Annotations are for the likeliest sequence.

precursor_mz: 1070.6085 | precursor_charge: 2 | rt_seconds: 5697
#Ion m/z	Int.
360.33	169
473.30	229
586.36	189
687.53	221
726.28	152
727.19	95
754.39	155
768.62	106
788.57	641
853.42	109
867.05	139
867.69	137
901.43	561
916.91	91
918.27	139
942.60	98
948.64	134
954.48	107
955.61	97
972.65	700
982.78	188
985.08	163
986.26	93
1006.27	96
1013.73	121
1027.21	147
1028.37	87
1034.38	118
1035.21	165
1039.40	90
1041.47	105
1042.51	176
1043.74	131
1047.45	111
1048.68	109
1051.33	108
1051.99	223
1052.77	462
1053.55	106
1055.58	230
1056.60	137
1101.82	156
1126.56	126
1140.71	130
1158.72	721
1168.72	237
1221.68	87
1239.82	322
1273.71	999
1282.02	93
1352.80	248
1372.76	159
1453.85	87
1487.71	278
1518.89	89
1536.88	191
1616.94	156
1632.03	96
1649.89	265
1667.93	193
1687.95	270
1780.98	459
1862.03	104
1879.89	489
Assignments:
y3+ +VNK: 360.33
y4+ +I: 473.30
y5+ +L: 586.36
y6+ +T: 687.53
y7+ +T: 788.57
y8+ +L: 901.43
y9+ +A: 972.65
y10+ +E: 1101.82
y11+ +G: 1158.72
y12+ +D: 1273.71
y13+ +V: 1372.76
y14+ +D: 1487.71
y15+ +E: 1616.94
y16+ +A: 1687.95
b7+: 768.62
b8+ +V: 867.69
b9+ +D: 982.78
b11+ +GE: 1168.72
b12+ +A: 1239.82
b13+ +L: 1352.80
b14+ +T: 1453.85
b16+ +TL: 1667.93
b17+ +I: 1780.98
b18+ +V: 1879.89
b12-H2O+: 1221.68
b15-H2O+: 1536.88
b16-H2O+: 1649.89
b18-H2O+: 1862.03
a9+ or y9-H2O+: 954.48
y11-H2O+ or a11+: 1140.71
Proposed peptides:
1. LLIIAEDVDGEALTTLIVNK: 0.99
Formula: C96H166N22O32; Mass error: -0.7 ppm; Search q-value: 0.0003; Source protein: Chaperonin GroEL (groEL, A0A1M5YVS5); Species: Butyrivibrio fibrisolvens; Stretches of unproven order: N19-K20

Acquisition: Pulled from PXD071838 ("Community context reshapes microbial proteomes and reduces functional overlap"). Enzyme: trypsin. Dissociation method: CID. Fragment m/z values are accurate only to about 0.5.